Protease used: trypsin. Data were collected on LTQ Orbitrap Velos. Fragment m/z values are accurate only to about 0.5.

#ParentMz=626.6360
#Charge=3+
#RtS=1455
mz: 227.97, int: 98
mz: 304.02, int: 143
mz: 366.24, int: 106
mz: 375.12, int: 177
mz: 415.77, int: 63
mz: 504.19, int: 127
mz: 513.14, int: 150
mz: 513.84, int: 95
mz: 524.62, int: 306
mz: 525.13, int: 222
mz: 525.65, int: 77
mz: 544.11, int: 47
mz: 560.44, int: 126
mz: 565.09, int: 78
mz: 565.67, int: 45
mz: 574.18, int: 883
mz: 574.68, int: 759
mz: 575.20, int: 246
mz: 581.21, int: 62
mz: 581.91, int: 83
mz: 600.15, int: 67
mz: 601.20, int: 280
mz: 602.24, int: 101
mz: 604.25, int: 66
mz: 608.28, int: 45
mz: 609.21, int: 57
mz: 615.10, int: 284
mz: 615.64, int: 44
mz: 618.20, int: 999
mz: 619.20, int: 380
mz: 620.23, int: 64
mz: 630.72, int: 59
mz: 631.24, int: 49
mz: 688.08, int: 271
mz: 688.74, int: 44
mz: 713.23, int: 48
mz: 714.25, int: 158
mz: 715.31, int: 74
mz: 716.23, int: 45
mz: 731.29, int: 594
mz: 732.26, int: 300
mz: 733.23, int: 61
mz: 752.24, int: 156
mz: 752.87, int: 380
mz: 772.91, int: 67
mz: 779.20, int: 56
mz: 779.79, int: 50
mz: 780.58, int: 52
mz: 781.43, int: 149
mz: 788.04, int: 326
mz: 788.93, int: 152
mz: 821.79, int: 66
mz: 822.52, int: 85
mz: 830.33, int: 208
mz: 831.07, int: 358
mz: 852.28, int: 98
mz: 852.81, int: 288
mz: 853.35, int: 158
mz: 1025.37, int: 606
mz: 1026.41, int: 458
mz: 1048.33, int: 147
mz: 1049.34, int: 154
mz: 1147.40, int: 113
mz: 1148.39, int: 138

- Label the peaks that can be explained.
  618.20 y_5 | 574.18 b_11(2+) | 731.29 y_6 | 619.20 y_5 13C | 788.04 b_15(2+) | 524.62 b_10(2+) | 732.26 y_6 13C | 852.81 b_16(2+) | 601.20 y_5-NH3 | 688.08 b_13(2+) | 830.33 y_7 or y_15(2+) | 375.12 y_3 | 714.25 y_6-NH3 | 752.24 b_14(2+) | 1048.33 b_10 | 304.02 y_2 | 504.19 y_4 | 1147.40 b_11 | 366.24 y_6(2+) | 602.24 y_5-NH3 13C | 715.31 y_6-NH3 13C | 600.15 y_5-H2O | 604.25 b_6 | 630.72 b_12(2+) | 713.23 y_6-H2O

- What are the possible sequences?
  {"SMVTGKDEEAVLNEAER": 0.99}

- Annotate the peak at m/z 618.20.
  Peak m/z 618.20 -> y_5: the last 5 residues (NEAER), charge 1+.

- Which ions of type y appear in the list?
  y2, y3, y4, y5 and y6.

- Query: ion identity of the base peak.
  At m/z 618.20: y_5, corresponding to the last 5 residues (NEAER), charge 1+.

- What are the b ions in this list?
  b6, b10, b11, b12, b13, b14, b15 and b16.